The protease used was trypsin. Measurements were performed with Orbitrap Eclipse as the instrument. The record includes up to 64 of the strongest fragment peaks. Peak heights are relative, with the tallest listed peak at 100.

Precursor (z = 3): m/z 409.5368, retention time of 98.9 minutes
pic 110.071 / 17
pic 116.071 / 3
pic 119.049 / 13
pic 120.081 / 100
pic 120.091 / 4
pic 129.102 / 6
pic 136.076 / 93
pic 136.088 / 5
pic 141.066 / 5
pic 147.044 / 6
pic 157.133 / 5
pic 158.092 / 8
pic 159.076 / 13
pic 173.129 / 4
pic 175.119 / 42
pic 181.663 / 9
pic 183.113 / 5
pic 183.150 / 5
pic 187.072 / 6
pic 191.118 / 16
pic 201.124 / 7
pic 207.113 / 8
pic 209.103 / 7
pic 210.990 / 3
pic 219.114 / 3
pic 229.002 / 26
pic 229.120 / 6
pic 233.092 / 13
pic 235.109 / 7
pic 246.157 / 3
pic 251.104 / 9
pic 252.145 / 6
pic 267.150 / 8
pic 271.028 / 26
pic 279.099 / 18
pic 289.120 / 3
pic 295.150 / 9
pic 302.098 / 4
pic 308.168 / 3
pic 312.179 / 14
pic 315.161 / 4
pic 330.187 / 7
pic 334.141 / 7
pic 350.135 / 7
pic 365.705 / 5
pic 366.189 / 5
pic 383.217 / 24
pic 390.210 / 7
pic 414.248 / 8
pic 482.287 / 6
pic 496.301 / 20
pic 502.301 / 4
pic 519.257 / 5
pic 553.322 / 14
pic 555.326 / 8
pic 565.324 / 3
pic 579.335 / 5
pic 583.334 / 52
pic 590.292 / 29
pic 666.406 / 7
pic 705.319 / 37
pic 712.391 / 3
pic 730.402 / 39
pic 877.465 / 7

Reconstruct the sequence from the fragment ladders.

Precursor: m/z 409.5368; charge: 3+; neutral mass: 1225.589 Da.

y series | from C-terminus | start H2O + H+ (19.018):
y1 175.119: +156.101 = R
y2 312.179: +137.060 = H
y3 383.217: +71.038 = A
y4 496.301: +113.084 = L/I
y5 583.334: +87.033 = S
y6 730.402: +147.068 = F
y7 877.465: +147.063 = F
Intact peptide (MH+) less the final y ion: 349.13 = possibly W + Y

b fragments, read from the N-terminus, starting with one proton (1.007):
b2 279.099: +278.092 = possibly D + Y, or F + M, or M + M(+15.99)
b3 350.135: +71.036 = A

These steps get as far as <278.092>AFFSLAHR, leaving the gaps open. Mass does not tell L from I, so L stands for either.

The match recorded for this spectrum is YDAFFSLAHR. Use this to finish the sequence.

278.092 Da is YD, whose residues add up to 278.090.
Whole peptide: calculated 1225.588 Da, measured 1225.589.

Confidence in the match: 0.99
What each peak is: 110.07 (immonium H); 120.08 (immonium F); 136.08 (immonium Y); 158.09 (y(1)-NH3); 159.08 (DA-CO internal); 173.13 (SL-CO internal); 175.12 (y(1)); 183.11 (SL-H2O internal); 187.07 (DA internal); 191.12 (AF-CO internal); 201.12 (SL internal); 207.11 (FS-CO internal); 209.10 (AH internal); 219.11 (AF internal); 235.11 (FS internal); 251.10 (a(2)); 279.10 (b(2)); 295.15 (y(2)-NH3); 312.18 (y(2)); 334.14 (DAF internal); 350.14 (b(3)); 365.71 (y(6)++); 366.19 (y(3)-NH3); 383.22 (y(3)); 496.30 (y(4)); 565.32 (y(5)-H2O); 583.33 (y(5)); 712.39 (y(6)-H2O); 730.40 (y(6)); 877.47 (y(7))